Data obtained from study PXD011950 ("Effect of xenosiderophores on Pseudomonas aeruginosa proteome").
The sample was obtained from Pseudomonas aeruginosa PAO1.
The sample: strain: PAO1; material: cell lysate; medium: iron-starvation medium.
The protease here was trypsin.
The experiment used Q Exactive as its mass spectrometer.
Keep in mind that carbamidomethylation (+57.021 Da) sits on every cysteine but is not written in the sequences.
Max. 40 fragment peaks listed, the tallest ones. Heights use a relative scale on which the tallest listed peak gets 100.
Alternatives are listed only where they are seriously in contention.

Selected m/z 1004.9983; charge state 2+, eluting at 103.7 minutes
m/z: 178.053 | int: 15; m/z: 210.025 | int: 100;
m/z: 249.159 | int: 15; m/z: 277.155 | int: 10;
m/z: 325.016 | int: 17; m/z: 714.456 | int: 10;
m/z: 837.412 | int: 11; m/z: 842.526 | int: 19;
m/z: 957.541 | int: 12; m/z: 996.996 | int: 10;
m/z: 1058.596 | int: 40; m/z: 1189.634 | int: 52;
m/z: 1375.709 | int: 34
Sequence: IYNDQWMTDQGLLQRK (confidence 0.90)
Modifications: none | Molecular formula: C88H137N25O27S | Share of listed intensity explained: 55% | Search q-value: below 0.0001 | From protein: Cysteine synthase B (PA0399, Q9I6A1) | Residues: 312-327
Labelled peaks: {"y10": 1189.634, "y9": 1058.596, "y11": 1375.709, "y7": 842.526, "a2": 249.159, "y8": 957.541, "b2": 277.155, "y6": 714.456}